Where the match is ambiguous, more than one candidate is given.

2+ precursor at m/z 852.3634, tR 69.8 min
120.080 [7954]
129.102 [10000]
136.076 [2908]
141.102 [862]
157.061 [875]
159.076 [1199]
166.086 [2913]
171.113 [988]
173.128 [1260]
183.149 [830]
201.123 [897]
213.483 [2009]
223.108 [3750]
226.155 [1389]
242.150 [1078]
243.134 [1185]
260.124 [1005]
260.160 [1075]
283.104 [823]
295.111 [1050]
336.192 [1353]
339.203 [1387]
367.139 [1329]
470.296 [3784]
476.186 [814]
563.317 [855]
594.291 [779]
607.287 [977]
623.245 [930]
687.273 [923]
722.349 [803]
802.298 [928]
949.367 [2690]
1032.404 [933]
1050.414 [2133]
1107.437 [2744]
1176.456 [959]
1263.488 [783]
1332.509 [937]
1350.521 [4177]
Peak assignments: 120.08 is imm(F), 159.08 is b2, 166.09 is y1, 171.11 is internal-LG, 173.13 is internal-SL-CO, 201.12 is internal-SL, 223.11 is y2, 336.19 is y3, 687.27 is b6, 802.30 is b7, 949.37 is b8, 1032.40 is b9-H2O, 1050.41 is b9, 1107.44 is b10, 1176.46 is b11-H2O, 1263.49 is b12-H2O, 1350.52 is b13-H2O
Peptide call: SAFDHEDFTGSSSLGF - secure
Theoretical neutral mass: 1702.7111 Da
Mass error: +0.7 ppm
Explained intensity: 49%
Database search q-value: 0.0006
Species: Homo sapiens
Residues whose order the peaks leave open: S1-A2, F3-E6

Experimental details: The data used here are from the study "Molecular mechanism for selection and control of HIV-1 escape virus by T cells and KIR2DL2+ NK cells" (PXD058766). The study's record names Homo sapiens and Human immunodeficiency virus 1. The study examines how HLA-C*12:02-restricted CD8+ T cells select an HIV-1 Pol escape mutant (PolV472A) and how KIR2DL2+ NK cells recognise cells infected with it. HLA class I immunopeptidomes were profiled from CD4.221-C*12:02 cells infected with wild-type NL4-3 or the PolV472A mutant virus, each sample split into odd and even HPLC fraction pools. Protease: none. Instrument of acquisition: Q Exactive HF.